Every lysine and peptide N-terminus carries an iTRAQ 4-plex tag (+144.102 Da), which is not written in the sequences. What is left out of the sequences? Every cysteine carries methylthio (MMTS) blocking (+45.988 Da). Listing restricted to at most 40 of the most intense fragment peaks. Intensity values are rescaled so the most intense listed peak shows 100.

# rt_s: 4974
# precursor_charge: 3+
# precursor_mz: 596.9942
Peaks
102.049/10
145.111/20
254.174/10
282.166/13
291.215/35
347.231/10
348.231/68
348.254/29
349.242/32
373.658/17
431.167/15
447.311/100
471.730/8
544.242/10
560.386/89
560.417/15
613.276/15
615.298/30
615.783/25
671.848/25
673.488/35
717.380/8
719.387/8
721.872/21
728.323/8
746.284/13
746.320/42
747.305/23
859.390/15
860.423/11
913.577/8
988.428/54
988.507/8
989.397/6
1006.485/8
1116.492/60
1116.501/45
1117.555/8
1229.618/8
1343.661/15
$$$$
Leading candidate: HCLSDLEQILVGK 0.99
PTMs: only the fixed ones
Chemical formula: C72[13C]6H133N19[15N]2O22S2
Precursor error: +5.0 ppm
Explained intensity: 58%
Bond coverage: 11 of 12
Precursor neutral mass: 1787.961 Da
Residues the ladder does not order: S4-D5
Marked peaks:
- 254.174: a1
- 282.166: b1
- 291.215: y1
- 348.231: y2
- 373.658: b5 2+
- 431.167: b2
- 447.311: y3
- 544.242: b3
- 560.386: y4
- 613.276: b4-H2O
- 615.298: b9 2+
- 746.320: b5
- 859.390: b6
- 988.428: b7
- 1116.492: b8

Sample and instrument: Source organism: Arabidopsis thaliana. Experimental condition: material: root; fraction: SCX fraction 48. Enzyme used for proteolysis: trypsin. Measurements were performed with TripleTOF 5600 as the instrument.